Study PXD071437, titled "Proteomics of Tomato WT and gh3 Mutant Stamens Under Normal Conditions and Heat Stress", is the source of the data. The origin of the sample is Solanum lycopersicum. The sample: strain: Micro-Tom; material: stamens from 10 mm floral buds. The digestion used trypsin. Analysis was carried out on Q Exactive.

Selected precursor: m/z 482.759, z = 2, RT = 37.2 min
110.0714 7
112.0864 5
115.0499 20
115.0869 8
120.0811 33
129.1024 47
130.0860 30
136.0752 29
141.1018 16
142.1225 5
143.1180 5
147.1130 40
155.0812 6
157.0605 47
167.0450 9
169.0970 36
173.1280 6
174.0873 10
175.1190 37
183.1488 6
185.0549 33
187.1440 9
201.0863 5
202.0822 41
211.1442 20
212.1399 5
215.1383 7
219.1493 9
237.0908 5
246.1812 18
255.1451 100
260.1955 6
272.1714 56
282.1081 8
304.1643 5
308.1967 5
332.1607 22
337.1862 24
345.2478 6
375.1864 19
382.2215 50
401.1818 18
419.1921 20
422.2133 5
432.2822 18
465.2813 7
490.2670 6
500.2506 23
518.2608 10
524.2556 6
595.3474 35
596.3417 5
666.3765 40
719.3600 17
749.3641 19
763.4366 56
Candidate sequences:
#1 SNPAYSVVK - 99%
Molecular formula: C43H69N11O14; Explained intensity: 45%; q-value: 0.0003; Neutral mass: 963.503 Da; Residues whose order the peaks leave open: S1-N2
Peak labels: 763.4366 -> y7, 382.2215 -> y7++, 129.1024 -> y1-H2O, 202.0822 -> b2, 147.1130 -> y1, 666.3765 -> y6, 595.3474 -> y5, 185.0549 -> b2-NH3, 130.0860 -> y1-NH3, 136.0752 -> Y immonium, 332.1607 -> internal-PAY, 419.1921 -> internal-PAYS, 246.1812 -> y2, 432.2822 -> y4, 518.2608 -> internal-PAYSV, 174.0873 -> a2, 282.1081 -> b3-NH3, 345.2478 -> y3